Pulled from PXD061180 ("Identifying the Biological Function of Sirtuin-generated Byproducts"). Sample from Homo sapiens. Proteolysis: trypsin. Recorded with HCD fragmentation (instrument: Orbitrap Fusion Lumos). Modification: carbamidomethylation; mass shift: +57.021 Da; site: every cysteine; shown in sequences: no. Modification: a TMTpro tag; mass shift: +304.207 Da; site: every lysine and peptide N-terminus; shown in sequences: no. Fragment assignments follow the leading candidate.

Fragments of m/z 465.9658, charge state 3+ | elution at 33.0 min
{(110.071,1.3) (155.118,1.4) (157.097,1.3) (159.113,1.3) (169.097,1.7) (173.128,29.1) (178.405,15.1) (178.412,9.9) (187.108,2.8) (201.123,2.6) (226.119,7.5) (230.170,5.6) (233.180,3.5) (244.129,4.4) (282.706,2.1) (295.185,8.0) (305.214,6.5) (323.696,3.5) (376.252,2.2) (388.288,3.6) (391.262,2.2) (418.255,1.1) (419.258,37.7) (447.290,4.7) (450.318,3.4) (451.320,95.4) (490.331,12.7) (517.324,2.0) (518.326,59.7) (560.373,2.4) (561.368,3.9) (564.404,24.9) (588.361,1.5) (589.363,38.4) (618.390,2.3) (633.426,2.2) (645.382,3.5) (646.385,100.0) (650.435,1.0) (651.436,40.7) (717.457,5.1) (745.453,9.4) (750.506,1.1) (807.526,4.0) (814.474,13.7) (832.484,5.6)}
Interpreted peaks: 451.320 = y1+ +K, 564.404 = y2+ +L, 282.706 = y2++, 651.436 = y3+ +S, 750.506 = y4+ +V, 807.526 = y5+ +G, 419.258 = b1+ +N, 518.326 = b2+ +V, 589.363 = b3+ +A, 646.385 = b4+ +G, 745.453 = b5+ +V, 832.484 = b6+ +S, 633.426 = y3-H2O+, 814.474 = b6-H2O+, 391.262 = a1+, 490.331 = a2+, 561.368 = a3+, 618.390 = a4+, 717.457 = a5+, 157.097 = internal GV, 159.113 = internal VS-CO, 169.097 = internal VS-H2O, 173.128 = internal SL-CO, 187.108 = internal VS, 201.123 = internal SL, 226.119 = internal GVS-H2O, 244.129 = internal GVS, 305.214 = tag ion
Proposed peptide: NVAGVSLK
Confidence: 99%
Modified residues: only the fixed ones
Explained intensity: 88%
Backbone bonds with an ion: 7 of 7
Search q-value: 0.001
Organism: Homo sapiens
Observed mass: 1394.876 Da
Order not shown by the fragments: none